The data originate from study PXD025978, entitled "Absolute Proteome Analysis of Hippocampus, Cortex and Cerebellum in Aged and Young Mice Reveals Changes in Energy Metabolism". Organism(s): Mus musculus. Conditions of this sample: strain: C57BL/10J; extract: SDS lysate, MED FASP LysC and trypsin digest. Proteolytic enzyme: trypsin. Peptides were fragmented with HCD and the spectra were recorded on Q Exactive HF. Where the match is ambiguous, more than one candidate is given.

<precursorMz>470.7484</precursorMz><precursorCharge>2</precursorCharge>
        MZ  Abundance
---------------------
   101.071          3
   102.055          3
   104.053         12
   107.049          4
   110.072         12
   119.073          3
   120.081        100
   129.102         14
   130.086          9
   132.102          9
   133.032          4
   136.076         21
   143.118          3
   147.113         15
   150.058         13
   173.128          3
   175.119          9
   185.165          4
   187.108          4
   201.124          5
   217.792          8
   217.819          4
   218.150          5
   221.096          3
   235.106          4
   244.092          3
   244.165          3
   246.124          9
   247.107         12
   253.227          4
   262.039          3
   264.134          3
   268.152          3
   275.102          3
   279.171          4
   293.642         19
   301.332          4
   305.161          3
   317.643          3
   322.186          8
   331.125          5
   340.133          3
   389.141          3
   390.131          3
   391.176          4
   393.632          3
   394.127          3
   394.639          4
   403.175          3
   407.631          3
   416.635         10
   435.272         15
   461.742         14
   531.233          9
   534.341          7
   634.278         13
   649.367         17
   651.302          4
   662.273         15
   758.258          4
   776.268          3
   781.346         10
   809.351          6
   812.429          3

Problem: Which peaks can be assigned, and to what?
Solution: 175.119 is y1 +R, 322.186 is y2 +F, 435.272 is y3 +L, 534.341 is y4 +V, 649.367 is y5 +D, 812.429 is y6 +Y, 305.161 is y2-NH3, 275.102 is b2-NH3, 389.141 is b3-H2O, 390.131 is b3-NH3, 101.071 is a1, 264.134 is a2, 461.742 is precursor-H2O++, 120.081 is F immonium, 136.076 is Y immonium

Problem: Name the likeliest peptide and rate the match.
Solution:
1. QYDVLFR [99%]

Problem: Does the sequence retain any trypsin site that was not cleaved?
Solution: The peptide contains none.

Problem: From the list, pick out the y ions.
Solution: y1, y2, y3, y4, y5 and y6.

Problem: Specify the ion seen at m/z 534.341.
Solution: The identity of the m/z 534.341 peak is y4: the last 4 residues (VLFR), charge 1+.